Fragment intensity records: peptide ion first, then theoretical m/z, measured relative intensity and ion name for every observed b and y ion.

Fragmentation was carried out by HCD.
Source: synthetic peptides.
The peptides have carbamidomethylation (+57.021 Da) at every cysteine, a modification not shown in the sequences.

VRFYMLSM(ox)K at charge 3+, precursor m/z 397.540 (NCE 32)
* 147.113/50 (y1)
* 202.126/1 (b3(2+))
* 247.636/2 (y4(2+))
* 256.177/34 (b2)
* 294.148/19 (y2)
* 313.156/3 (y5(2+))
* 381.180/54 (y3)
* 403.245/39 (b3)
* 494.264/32 (y4)
* 566.309/100 (b4)
* 625.305/6 (y5)
* 697.349/23 (b5)

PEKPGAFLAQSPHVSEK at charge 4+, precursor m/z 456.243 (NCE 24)
* 147.113/1 (y1)
* 227.103/1 (b2)
* 290.658/1 (b6(2+))
* 300.161/1 (y5(2+))
* 348.687/1 (y6(2+))
* 363.187/1 (y3)
* 364.192/1 (b7(2+))
* 365.865/1 (y10(3+))
* 392.203/1 (y7(2+))
* 414.887/1 (y11(3+))
* 420.734/1 (b8(2+))
* 438.566/1 (y12(3+))
* 452.250/1 (b4)
* 454.238/1 (b13(3+))
* 456.253/100 (b9(2+))
* 462.256/1 (y4)
* 487.261/1 (b14(3+))
* 489.925/1 (y14(3+))
* 491.751/2 (y9(2+))
* 509.272/1 (b5)
* 516.272/1 (b15(3+))
* 520.282/1 (b10(2+))
* 532.623/1 (y15(3+))
* 548.293/1 (y10(2+))
* 559.286/1 (b16(3+))
* 563.798/1 (b11(2+))
* 575.637/1 (y16(3+))
* 580.309/1 (b6)
* 599.315/1 (y5)
* 621.828/1 (y11(2+))
* 696.367/1 (y6)
* 727.377/1 (b7)
* 734.383/1 (y14(2+))
* 783.400/1 (y7)
* 840.461/1 (b8)
* 911.458/1 (y8)

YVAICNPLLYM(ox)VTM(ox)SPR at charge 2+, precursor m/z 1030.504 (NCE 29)
* 175.119/8 (y1)
* 263.139/60 (b2)
* 272.172/11 (y2)
* 334.176/100 (b3)
* 359.204/10 (y3)
* 447.260/13 (b4)
* 506.239/14 (y4)
* 607.287/28 (y5)
* 607.291/28 (b5)
* 670.341/38 (y11(2+))
* 706.355/13 (y6)
* 853.391/27 (y7)
* 931.471/9 (b8)
* 1016.454/68 (y8)
* 1129.538/28 (y9)
* 1339.675/87 (y11)
* 1453.718/29 (y12)
* 1453.722/29 (b12)
* 1613.748/22 (y13)
* 1797.870/8 (y15)

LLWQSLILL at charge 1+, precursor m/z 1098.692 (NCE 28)
* 413.255/22 (b3)
* 541.313/30 (b4)
* 628.345/56 (b5)
* 741.429/89 (b6)
* 854.513/100 (b7)

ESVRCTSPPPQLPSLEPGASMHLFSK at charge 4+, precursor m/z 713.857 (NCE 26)
* 147.113/26 (y1)
* 217.082/8 (b2)
* 234.145/8 (y2)
* 381.213/11 (y3)
* 459.211/17 (b8(2+))
* 494.297/10 (y4)
* 500.922/36 (y14(3+))
* 507.737/23 (b9(2+))
* 537.774/57 (y10(2+))
* 538.617/8 (y15(3+))
* 556.264/12 (b10(2+))
* 581.303/8 (y16(3+))
* 602.295/6 (y11(2+))
* 620.293/21 (b11(2+))
* 646.005/14 (y18(3+))
* 676.835/25 (b12(2+))
* 678.356/35 (y19(3+))
* 702.353/10 (y13(2+))
* 707.366/12 (y20(3+))
* 750.879/100 (y14(2+))
* 807.421/33 (y15(2+))
* 820.362/100 (b7)
* 849.429/13 (y7)
* 871.451/16 (y16(2+))
* 908.460/7 (y25(3+))
* 919.977/44 (y17(2+))
* 920.466/54 (y8)
* 966.978/7 (b18(2+))
* 968.503/36 (y18(2+))
* 977.487/22 (y9)
* 1074.540/65 (y10)
* 1203.583/11 (y11)
* 1352.663/10 (b12)
* 1353.654/9 (b25(2+))
* 1500.752/9 (y14)

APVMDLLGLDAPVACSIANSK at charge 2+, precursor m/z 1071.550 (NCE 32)
* 147.113/6 (y1)
* 169.097/44 (b2)
* 234.145/22 (y2)
* 268.166/71 (b3)
* 348.188/25 (y3)
* 399.206/24 (b4)
* 419.225/61 (y4)
* 514.233/81 (b5)
* 532.309/22 (y5)
* 619.341/38 (y6)
* 627.317/71 (b6)
* 740.401/29 (b7)
* 779.372/46 (y7)
* 797.423/19 (b8)
* 850.409/47 (y8)
* 910.507/10 (b9)
* 949.477/7 (y9)
* 1025.534/18 (b10)
* 1046.530/100 (y10)
* 1096.571/13 (b11)
* 1117.567/65 (y11)
* 1232.594/57 (y12)
* 1345.678/24 (y13)
* 1402.699/98 (y14)
* 1515.784/38 (y15)
* 1628.868/10 (y16)
* 1743.895/9 (y17)
* 1874.935/3 (y18)

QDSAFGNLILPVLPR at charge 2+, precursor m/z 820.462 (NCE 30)
* 175.119/15 (y1)
* 244.093/20 (b2)
* 272.172/27 (y2)
* 331.125/12 (b3)
* 385.256/16 (y3)
* 402.162/7 (b4)
* 549.230/6 (b5)
* 581.377/100 (y5)
* 694.461/58 (y6)
* 807.545/45 (y7)
* 833.379/5 (b8)
* 920.629/19 (y8)
* 946.463/7 (b9)
* 1034.672/24 (y9)
* 1091.693/49 (y10)
* 1238.762/24 (y11)
* 1396.831/8 (y13)

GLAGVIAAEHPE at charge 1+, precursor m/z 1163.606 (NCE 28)
* 245.113/9 (y2)
* 299.171/1 (b4)
* 382.172/33 (y3)
* 398.240/8 (b5)
* 511.215/9 (y4)
* 511.324/6 (b6)
* 582.252/12 (y5)
* 582.361/8 (b7)
* 653.289/13 (y6)
* 653.398/11 (b8)
* 766.373/7 (y7)
* 782.441/21 (b9)
* 919.500/100 (b10)
* 922.463/3 (y9)
* 993.500/3 (y10)
* 1016.552/5 (b11)

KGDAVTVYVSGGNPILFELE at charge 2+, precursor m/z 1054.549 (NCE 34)
* 148.060/49 (y1)
* 186.124/1 (b2)
* 261.145/75 (y2)
* 301.151/11 (b3)
* 372.188/23 (b4)
* 471.256/57 (b5)
* 510.772/5 (b10(2+))
* 537.255/18 (y4)
* 567.793/9 (b12(2+))
* 572.304/27 (b6)
* 624.815/55 (b13(2+))
* 650.340/11 (y5)
* 671.372/100 (b7)
* 673.341/84 (b14(2+))
* 729.883/27 (b15(2+))
* 786.425/20 (b16(2+))
* 834.436/46 (b8)
* 859.959/4 (b17(2+))
* 860.476/19 (y7)
* 933.504/62 (b9)
* 1020.536/17 (b10)
* 1077.557/5 (b11)
* 1134.579/13 (b12)
* 1248.622/93 (b13)
* 1458.759/7 (b15)

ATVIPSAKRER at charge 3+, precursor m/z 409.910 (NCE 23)
* 173.092/13 (b2)
* 175.119/2 (y1)
* 272.160/3 (b3)
* 373.717/1 (y6(2+))
* 385.245/2 (b4)
* 422.243/68 (y7(2+))
* 478.785/45 (y8(2+))
* 527.306/1 (b10(2+))
* 528.320/100 (y9(2+))
* 578.844/13 (y10(2+))
* 843.480/1 (y7)

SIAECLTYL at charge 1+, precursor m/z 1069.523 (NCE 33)
* 201.123/77 (b2)
* 272.160/91 (b3)
* 295.165/36 (y2)
* 396.213/15 (y3)
* 401.203/100 (b4)
* 509.297/3 (y4)
* 561.234/63 (b5)
* 669.328/6 (y5)
* 674.318/24 (b6)
* 775.365/17 (b7)
* 938.429/4 (b8)

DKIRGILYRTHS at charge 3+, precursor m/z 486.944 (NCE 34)
* 106.050/54 (y1)
* 243.109/11 (y2)
* 244.129/12 (b2)
* 257.161/6 (b4(2+))
* 285.672/3 (b5(2+))
* 332.164/9 (y5(2+))
* 342.214/19 (b6(2+))
* 344.156/6 (y3)
* 357.213/5 (b3)
* 388.706/18 (y6(2+))
* 398.756/12 (b7(2+))
* 473.759/2 (y8(2+))
* 500.258/13 (y4)
* 513.314/2 (b4)
* 551.809/13 (y9(2+))
* 570.336/6 (b5)
* 608.352/100 (y10(2+))
* 608.862/70 (b10(2+))
* 663.321/28 (y5)
* 672.399/6 (y11(2+))
* 677.391/44 (b11(2+))
* 683.420/16 (b6)
* 776.405/19 (y6)
* 796.504/5 (b7)
* 946.510/3 (y8)